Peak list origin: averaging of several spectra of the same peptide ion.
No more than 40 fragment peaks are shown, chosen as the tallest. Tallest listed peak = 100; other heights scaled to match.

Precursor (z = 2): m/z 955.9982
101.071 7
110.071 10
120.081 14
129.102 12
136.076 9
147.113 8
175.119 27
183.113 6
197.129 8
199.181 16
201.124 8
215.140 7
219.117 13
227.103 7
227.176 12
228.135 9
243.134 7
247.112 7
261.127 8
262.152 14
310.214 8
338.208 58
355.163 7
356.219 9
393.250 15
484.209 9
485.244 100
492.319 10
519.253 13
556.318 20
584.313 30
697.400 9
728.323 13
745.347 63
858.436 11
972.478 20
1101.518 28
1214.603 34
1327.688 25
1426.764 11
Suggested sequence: Q(pyro)LLM(ox)VLLENIPEQESR [99%]
Formula: C83H139N21O28S | Monoisotopic mass: 1909.9819 Da | Intensity explained: 87% | Backbone bonds with an ion: 11 of 15 | Order not fixed by the main ion series: Q1-L3, P11-E12, Q13-E14
Identified fragments: immonium Q at 101.071 | y1 at 175.119 | a2 at 197.129 | LL-CO internal at 199.181 | LE-CO internal at 215.140 | M(ox)V-CO internal at 219.117 | PE internal at 227.103 | LL internal at 227.176 | NI internal at 228.135 | LE internal at 243.134 | M(ox)V internal at 247.112 | LM(ox) internal at 261.127 | y2 at 262.152 | a3 at 310.214 | b3 at 338.208 | PEQ internal at 355.163 | LLE internal at 356.219 | PEQE internal at 484.209 | b4 at 485.244 | y4 at 519.253 | a5 at 556.318 | b5 at 584.313 | b6 at 697.400 | y6-NH3 at 728.323 | y6 at 745.347 | y7 at 858.436 | y8 at 972.478 | y9 at 1101.518 | y10 at 1214.603 | y11 at 1327.688 | y12 at 1426.764

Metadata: This one is from Escherichia coli. Method used for fragmentation: HCD.